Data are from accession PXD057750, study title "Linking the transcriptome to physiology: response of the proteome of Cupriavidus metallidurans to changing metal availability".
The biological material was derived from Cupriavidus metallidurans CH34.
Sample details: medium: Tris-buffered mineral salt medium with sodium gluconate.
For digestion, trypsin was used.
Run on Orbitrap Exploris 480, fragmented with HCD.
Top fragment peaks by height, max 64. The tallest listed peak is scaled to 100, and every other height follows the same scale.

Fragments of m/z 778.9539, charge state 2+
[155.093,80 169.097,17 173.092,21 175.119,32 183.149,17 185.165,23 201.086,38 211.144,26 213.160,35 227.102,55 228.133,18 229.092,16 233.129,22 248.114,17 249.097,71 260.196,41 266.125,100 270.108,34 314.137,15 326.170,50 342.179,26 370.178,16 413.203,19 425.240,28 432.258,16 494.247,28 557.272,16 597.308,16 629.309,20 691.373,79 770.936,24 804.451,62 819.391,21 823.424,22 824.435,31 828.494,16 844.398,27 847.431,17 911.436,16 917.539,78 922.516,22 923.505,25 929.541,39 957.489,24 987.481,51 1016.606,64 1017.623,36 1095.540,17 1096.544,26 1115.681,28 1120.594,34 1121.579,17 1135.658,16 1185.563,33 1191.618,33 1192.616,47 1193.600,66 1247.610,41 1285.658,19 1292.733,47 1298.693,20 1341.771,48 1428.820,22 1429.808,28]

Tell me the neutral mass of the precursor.
Neutral mass: 1555.893 Da; formula: (m/z − 1.00728) × 2.

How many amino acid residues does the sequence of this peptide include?
Its length is 15 residues.

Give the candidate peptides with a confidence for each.
KSPEVVLLGTGSTLR (confidence 99%)

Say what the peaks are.
- y1, 175.12
- y7, 691.37
- y8, 804.45
- y9, 917.54
- y10, 1016.61
- y11, 1115.68
- y13, 1341.77
- y14, 1428.82

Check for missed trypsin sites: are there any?
1 skipped, after K1.

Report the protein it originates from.
Xcc1710-like domain-containing protein (Rmet_1968, Q1LLX9), residues 63 to 77.

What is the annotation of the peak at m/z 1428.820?
The m/z 1428.820 peak is y14, meaning the last 14 residues (SPEVVLLGTGSTLR), charge 1+.

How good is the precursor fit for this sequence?
Taking 778.9540 as the calculated m/z, the error equals -0.1 ppm.